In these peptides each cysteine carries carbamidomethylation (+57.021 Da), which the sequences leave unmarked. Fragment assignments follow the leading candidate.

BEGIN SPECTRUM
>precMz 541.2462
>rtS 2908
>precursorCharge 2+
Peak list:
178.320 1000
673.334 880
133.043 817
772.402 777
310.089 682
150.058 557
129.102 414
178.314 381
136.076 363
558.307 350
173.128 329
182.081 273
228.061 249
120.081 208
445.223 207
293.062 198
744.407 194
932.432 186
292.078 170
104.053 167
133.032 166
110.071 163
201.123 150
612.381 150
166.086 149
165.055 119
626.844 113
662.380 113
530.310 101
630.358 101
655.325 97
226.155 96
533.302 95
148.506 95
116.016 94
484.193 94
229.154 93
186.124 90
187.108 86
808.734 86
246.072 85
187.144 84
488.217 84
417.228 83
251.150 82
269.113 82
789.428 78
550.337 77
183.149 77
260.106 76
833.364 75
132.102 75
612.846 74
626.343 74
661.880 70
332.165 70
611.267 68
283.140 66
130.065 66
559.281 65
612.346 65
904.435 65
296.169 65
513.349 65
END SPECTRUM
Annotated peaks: 150.058 -> y1+; 310.089 -> y2+; 186.124 -> b2+; 445.223 -> b4+; 558.307 -> b5+; 673.334 -> b6+; 772.402 -> b7+; 932.432 -> b8+; 292.078 -> y2-H2O+; 655.325 -> b6-H2O+; 417.228 -> a4+; 530.310 -> a5+; 744.407 -> a7+; 904.435 -> a8+; 488.217 -> internal CVLD; 104.053 -> imm M; 133.043 -> imm C(cam)
Assignment: KGCVLDVCM 99%
Modifications: only the fixed ones
Elemental formula: C43H76N12O14S3
Bond coverage: 6 of 8
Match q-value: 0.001
Species: Homo sapiens
Peptide ends: one end was not made by the enzyme
Order not shown by the fragments: K1-G2, C3-V4

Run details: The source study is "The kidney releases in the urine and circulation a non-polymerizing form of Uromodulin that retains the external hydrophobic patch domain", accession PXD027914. Source organism: Homo sapiens. Proteins were cut into peptides with chymotrypsin. Fragmented using HCD.